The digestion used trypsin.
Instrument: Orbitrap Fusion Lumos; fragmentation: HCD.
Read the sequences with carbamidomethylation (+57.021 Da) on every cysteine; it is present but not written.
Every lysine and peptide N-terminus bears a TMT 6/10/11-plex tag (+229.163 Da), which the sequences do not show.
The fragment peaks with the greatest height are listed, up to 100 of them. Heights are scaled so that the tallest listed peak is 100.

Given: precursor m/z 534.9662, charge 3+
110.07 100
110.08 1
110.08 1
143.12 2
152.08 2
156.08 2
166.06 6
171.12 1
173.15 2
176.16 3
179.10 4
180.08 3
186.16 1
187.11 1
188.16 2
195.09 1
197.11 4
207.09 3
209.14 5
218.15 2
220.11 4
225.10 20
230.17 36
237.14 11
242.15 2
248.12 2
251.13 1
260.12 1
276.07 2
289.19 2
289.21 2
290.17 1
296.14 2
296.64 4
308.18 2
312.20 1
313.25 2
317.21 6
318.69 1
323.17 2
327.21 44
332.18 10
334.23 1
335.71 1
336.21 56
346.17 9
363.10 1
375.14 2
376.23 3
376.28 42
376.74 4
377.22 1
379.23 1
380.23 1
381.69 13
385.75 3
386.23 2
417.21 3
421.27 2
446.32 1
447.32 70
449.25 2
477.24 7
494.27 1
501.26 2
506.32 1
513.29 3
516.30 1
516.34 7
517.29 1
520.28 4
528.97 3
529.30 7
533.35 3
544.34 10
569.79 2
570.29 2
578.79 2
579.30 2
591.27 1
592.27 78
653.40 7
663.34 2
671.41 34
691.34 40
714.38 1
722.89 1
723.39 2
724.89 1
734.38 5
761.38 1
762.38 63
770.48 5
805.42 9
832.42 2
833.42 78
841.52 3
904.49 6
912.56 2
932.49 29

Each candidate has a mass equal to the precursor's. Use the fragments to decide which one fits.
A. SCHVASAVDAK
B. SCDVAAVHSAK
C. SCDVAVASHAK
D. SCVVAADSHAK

The answer is B, SCDVAAVHSAK.

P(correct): 99%
Identified fragments:
- 110.07: immonium H
- 833.42: b6
- 592.27: b3
- 447.32: y2
- 762.38: b5
- 336.21: y4(2+)
- 327.21: y4-18(2+)
- 376.28: y1
- 691.34: b4
- 230.17: intact tag
- 671.41: y4
- 932.49: b7
- 225.10: int HS
- 237.14: int VH
- 805.42: a6
- 477.24: b2
- 516.34: y3-18
- 653.40: y4-18
- 317.21: b1
- 904.49: a7
- 734.38: a5
- 770.48: y5
- 209.14: int VH-28
- 376.74: y5-18(2+)
- 197.11: int HS-28
- 528.97: precursor-18(3+)
- 207.09: int HS-18
- 841.52: y6
- 376.23: y9(3+)
- 385.75: y5(2+)
- 143.12: int VA-28
- 276.07: int CD
- 449.25: a2
- 296.14: int HSA
- 663.34: a4
- 308.18: int AVH
- 579.30: b9(2+) M+1
- 289.21: a1
- 912.56: y7
- 578.79: b9(2+)
- 375.14: int CDV
- 242.15: int VAA
- 421.27: y6(2+)
- 570.29: b9-18(2+) M+1
- 569.79: b9-18(2+)
- 506.32: y8(2+)
- 171.12: int VA